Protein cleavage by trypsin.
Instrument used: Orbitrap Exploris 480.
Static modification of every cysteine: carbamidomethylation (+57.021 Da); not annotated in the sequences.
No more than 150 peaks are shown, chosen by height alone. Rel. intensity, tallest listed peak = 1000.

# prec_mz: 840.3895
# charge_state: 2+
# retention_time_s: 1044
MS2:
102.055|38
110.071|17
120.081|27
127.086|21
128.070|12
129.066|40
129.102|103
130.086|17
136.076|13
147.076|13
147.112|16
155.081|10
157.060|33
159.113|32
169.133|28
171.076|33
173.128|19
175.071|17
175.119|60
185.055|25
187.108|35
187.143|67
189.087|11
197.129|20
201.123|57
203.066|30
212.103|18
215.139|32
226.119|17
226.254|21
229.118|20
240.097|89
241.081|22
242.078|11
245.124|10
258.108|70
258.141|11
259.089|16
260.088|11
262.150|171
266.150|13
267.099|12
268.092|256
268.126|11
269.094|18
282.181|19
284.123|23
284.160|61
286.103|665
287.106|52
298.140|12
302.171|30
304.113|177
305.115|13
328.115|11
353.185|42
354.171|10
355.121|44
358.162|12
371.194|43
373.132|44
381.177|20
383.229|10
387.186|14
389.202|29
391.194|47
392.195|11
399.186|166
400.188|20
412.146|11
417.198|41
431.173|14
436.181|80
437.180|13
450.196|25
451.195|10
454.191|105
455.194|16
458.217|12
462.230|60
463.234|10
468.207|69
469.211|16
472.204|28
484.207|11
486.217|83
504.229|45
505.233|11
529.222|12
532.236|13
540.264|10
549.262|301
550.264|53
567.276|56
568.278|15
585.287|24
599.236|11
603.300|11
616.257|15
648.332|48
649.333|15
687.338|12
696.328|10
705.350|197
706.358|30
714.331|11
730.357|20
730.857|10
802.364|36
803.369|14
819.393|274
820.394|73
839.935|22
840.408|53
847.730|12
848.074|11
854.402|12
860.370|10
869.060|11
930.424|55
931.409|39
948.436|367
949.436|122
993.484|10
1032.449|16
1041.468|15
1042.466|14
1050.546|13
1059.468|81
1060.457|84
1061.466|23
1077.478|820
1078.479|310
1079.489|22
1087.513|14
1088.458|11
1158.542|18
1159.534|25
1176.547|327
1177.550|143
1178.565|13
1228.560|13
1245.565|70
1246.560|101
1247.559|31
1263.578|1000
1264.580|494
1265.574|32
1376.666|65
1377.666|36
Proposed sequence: DSTISVEENGVSAESR (very strong)
PTMs: none; Molecular formula: C66H110N20O31; Mass error: -0.1 ppm; Share of listed intensity explained: 80%; Order taken from the database: D1-S2
Interpreted peaks:
* 175.12 = y1
* 262.15 = y2
* 391.19 = y3
* 462.23 = y4
* 549.26 = y5
* 648.33 = y6
* 705.35 = y7
* 819.39 = y8
* 948.44 = y9
* 1077.48 = y10
* 1176.55 = y11
* 1263.58 = y12
* 1376.67 = y13
* 203.07 = b2
* 304.11 = b3
* 417.20 = b4
* 504.23 = b5
* 603.30 = b6
* 1032.45 = b10
* 245.12 = y2-NH3
* 532.24 = y5-NH3
* 687.34 = y7-H2O
* 802.36 = y8-NH3
* 930.42 = y9-H2O
* 931.41 = y9-NH3
* 1059.47 = y10-H2O
* 1060.46 = y10-NH3
* 1158.54 = y11-H2O
* 1245.57 = y12-H2O
* 1246.56 = y12-NH3
* 730.36 = y14-H2O^2
* 185.06 = b2-H2O
* 286.10 = b3-H2O
* 399.19 = b4-H2O
* 486.22 = b5-H2O
* 585.29 = b6-H2O
* 714.33 = b7-H2O
* 175.07 = a2
* 389.20 = a4
* 159.11 = internal SV-CO
* 171.08 = internal ST-H2O
* 173.13 = internal IS-CO
* 187.11 = internal SV
* 187.14 = internal TI-CO
* 189.09 = internal ST
* 197.13 = internal TI-H2O
* 201.12 = internal IS
* 215.14 = internal TI
* 229.12 = internal VE
* 284.16 = internal STI-H2O
* 302.17 = internal STI
* 355.12 = internal EEN-H2O
* 358.16 = internal VEE
* 373.13 = internal EEN
* 387.19 = internal VSAE
* 472.20 = internal VEEN
* 102.06 = imm. E
* 287.11 = b3-H2O iso1
* 305.12 = b3 iso1
* 392.20 = y3 iso1
* 400.19 = b4-H2O iso1
* 463.23 = y4 iso1
* 505.23 = b5 iso1
* 550.26 = y5 iso1
* 649.33 = y6 iso1
* 706.36 = y7 iso1
* 730.86 = y14-H2O^2 iso1
* 803.37 = y8-NH3 iso1
* 820.39 = y8 iso1
* 949.44 = y9 iso1
* 1061.47 = y10-NH3 iso1
* 1078.48 = y10 iso1
* 1079.49 = y10 iso2
* 1177.55 = y11 iso1
* 1247.56 = y12-NH3 iso1
* 1264.58 = y12 iso1
* 1265.57 = y12 iso2
* 1377.67 = y13 iso1